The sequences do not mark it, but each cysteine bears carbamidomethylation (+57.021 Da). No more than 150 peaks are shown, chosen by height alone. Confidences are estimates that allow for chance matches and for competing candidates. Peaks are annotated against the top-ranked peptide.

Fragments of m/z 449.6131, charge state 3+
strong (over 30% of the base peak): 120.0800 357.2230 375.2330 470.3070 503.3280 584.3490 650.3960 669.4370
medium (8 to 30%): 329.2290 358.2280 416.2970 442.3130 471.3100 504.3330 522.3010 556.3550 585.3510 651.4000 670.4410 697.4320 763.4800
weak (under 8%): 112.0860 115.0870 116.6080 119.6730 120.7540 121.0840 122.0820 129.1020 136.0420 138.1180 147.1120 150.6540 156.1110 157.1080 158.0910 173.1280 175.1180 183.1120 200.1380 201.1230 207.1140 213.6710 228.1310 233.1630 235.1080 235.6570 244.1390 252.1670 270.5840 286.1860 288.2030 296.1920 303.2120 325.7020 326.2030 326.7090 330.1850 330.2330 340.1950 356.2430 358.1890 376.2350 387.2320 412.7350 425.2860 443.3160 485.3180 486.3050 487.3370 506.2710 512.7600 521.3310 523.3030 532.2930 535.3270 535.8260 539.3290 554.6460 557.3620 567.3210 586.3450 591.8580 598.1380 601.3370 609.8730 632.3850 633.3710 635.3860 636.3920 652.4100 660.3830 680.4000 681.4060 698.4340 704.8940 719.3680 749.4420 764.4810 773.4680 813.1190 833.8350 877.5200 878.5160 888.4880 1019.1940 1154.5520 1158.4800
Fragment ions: y1 +K = 147.1120, y2 +R = 303.2120, y3 +L = 416.2970, y4 +S = 503.3280, y4^2 = 252.1670, y5 +F = 650.3960, y5^2 = 325.7020, y6 +L = 763.4800, y7 +N = 877.5200, b2 +RS = 244.1390, b3 +I = 357.2230, b4 +L = 470.3070, b4^2 = 235.6570, b5 +N = 584.3490, b6 +L = 697.4320, y1-H2O = 129.1020, y2-NH3 = 286.1860, y3-NH3^2 = 200.1380, y4-H2O = 485.3180, y4-NH3 = 486.3050, y5-H2O = 632.3850, y5-NH3 = 633.3710, b3-NH3 = 340.1950, b5-NH3 = 567.3210, b6-NH3 = 680.4000, b10-H2O^2 = 591.8580, a3 = 329.2290, a4 = 442.3130, a5 = 556.3550, a6 = 669.4370, SI-CO internal = 173.1280, SI-H2O internal = 183.1120, SI internal = 201.1230, FS-CO internal = 207.1140, LN internal = 228.1310, FS internal = 235.1080, immonium R-NH3 = 112.0860, immonium F = 120.0800, immonium F isotope = 121.0840, y5^2 isotope = 326.2030, a3 isotope = 330.2330, b3 isotope = 358.2280, a4 isotope = 443.3160, b4 isotope = 471.3100, y4 isotope = 504.3330, a5 isotope = 557.3620, b5 isotope = 585.3510, y5 isotope = 651.4000, a6 isotope = 670.4410, b6-NH3 isotope = 681.4060, b6 isotope = 698.4340, y6 isotope = 764.4810, y7 isotope = 878.5160
Proposed sequence: RSILNLFSLRK
How sure: 0.99
Next best: none in contention
Mods: none
Monoisotopic mass: 1345.8194 Da
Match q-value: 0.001
Neutral mass: 1345.817 Da
Order not fixed by the main ion series: R1-S2

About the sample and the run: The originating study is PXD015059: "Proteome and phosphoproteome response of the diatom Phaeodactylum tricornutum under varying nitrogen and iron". Protease: trypsin. What were the spectra measured on? LTQ Orbitrap Velos.